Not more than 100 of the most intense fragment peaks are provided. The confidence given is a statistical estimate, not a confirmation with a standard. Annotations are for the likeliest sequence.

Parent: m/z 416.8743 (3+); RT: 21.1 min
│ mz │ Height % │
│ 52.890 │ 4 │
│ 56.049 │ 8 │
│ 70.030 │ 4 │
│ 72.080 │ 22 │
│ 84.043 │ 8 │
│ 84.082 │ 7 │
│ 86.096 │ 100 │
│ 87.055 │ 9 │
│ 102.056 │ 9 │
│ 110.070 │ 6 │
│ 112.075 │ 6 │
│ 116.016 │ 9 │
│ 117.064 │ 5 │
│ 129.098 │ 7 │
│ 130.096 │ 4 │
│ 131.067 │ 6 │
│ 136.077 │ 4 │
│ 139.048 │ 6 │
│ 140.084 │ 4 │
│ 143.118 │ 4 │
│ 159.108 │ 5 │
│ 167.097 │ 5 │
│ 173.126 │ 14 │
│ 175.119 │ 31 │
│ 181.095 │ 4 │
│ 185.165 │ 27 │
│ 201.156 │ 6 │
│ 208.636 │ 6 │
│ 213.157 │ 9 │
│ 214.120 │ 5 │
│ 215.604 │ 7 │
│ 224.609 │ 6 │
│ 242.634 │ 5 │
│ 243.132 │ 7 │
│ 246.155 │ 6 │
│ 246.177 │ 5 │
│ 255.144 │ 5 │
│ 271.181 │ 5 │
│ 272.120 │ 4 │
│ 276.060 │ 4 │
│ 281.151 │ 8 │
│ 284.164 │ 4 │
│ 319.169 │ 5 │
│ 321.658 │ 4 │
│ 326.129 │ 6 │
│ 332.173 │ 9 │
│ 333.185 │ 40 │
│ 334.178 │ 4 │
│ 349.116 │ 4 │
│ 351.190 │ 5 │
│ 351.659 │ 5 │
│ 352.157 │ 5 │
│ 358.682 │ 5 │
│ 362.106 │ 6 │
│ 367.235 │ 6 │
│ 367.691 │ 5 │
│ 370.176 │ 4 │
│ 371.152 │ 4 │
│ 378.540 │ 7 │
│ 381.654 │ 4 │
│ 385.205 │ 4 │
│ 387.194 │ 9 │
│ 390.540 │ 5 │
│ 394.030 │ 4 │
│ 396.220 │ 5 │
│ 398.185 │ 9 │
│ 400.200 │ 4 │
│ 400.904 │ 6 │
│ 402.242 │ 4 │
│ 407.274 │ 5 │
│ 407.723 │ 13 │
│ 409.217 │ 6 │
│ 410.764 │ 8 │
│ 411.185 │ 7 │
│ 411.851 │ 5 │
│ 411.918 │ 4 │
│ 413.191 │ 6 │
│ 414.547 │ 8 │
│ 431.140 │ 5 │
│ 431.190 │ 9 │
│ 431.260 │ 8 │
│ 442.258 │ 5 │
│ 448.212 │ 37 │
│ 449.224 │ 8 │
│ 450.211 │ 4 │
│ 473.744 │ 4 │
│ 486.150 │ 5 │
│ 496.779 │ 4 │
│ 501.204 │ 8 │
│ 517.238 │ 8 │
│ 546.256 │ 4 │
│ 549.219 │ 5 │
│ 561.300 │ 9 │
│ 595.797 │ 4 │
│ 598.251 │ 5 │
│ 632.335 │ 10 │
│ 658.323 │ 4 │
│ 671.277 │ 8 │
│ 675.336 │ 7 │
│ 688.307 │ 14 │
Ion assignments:
- y1, 175.119
- y2, 246.155
- y3, 333.185
- y3++, 167.097
- y4, 448.212
- y4++, 224.609
- y5, 561.300
- y5++, 281.151
- y6, 675.336
- b2, 213.157
- b7, 688.307
- y4-NH3, 431.190
- y4-H2O++, 215.604
- y6-NH3, 658.323
- b5-H2O, 396.220
- b7-NH3, 671.277
- a2, 185.165
- imm. V, 72.080
- imm. L/I, 86.096
- imm. N, 87.055
Top candidate: VIGSGC(+57.02)NLDSAR
Est. probability: 99%
Mods: carbamidomethylation on C6
Share of listed intensity explained: 44%
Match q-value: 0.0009

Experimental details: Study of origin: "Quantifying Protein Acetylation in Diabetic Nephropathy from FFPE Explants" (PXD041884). Source organism: Homo sapiens. Recorded for this sample: material: kidney explant tissue (formalin-fixed paraffin-embedded); clinical group: diabetic kidney disease. Digestion: trypsin. Recorded with CID fragmentation (instrument: 6550 iFunnel Q-TOF LC/MS).